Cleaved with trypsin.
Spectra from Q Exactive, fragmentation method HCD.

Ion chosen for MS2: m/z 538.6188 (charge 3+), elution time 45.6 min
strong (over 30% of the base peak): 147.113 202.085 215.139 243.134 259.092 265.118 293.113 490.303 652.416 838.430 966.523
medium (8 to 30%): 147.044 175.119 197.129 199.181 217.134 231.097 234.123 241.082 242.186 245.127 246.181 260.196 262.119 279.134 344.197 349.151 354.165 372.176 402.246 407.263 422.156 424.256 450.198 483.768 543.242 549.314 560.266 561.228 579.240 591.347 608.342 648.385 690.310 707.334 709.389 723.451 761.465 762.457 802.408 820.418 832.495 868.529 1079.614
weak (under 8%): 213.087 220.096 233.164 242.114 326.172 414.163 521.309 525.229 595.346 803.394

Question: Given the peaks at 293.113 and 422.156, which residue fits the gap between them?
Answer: The difference is 129.043, which corresponds to glutamate (E), residue mass 129.043.

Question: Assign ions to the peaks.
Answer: [(147.113, "y(1)"), (242.186, "y(2)-H2O"), (260.196, "y(2)"), (265.118, "a(2)"), (293.113, "b(2)"), (349.151, "int. SNF"), (354.165, "int. EEI-H2O"), (372.176, "int. EEI"), (407.263, "y(3)"), (422.156, "b(3)"), (450.198, "int. TSNF"), (483.768, "y(8)^2"), (521.309, "y(4)"), (608.342, "y(5)"), (709.389, "y(6)"), (820.418, "y(7)-H2O"), (838.430, "y(7)"), (966.523, "y(8)"), (1079.614, "y(9)")]

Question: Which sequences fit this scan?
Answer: YEEIIKETSNFIK (prob. 0.99)
Apparently also in the isolation window: EGELVFGVAR, charge 2, m/z 538.79; its peaks: y(1) 175.119, y(4) 402.246, y(5) 549.314, y(6) 648.385, y(7) 761.465